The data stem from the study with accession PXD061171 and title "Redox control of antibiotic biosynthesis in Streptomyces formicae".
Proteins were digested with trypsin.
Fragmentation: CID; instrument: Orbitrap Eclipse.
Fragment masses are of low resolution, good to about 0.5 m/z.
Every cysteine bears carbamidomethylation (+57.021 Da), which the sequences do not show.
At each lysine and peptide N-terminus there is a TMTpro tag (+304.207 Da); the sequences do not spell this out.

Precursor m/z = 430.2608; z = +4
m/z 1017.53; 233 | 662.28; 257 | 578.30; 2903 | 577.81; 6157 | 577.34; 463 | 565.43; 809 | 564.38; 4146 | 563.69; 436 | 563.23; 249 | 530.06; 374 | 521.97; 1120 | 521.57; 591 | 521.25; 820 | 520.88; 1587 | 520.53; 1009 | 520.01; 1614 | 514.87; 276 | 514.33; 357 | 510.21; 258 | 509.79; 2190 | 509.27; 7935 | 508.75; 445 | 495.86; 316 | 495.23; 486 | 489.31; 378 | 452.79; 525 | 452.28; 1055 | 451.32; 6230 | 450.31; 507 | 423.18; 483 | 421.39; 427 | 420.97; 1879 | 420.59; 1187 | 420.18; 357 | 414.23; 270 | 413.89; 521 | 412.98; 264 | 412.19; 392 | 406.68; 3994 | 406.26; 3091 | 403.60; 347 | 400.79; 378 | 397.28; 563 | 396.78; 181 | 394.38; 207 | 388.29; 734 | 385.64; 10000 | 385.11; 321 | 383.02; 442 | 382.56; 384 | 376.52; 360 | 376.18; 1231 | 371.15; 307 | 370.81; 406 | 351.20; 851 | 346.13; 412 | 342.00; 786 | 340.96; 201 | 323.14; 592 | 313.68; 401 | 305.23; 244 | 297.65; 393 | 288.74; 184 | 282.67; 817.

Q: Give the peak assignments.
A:
451.32: y1
564.38: y2
282.67: y2²⁺
351.20: y3²⁺
514.33: y7²⁺
420.18: b1
452.79: b6²⁺
1017.53: b7
509.27: b7²⁺
577.81: b8²⁺
385.64: b8³⁺
452.28: y1 iso1
565.43: y2 iso1

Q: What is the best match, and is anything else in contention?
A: DRDAAALHIK [high, 99%]

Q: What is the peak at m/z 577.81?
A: Ion: b8²⁺. m/z: 577.81. Corresponds to the first 8 residues (DRDAAALH), charge 2+.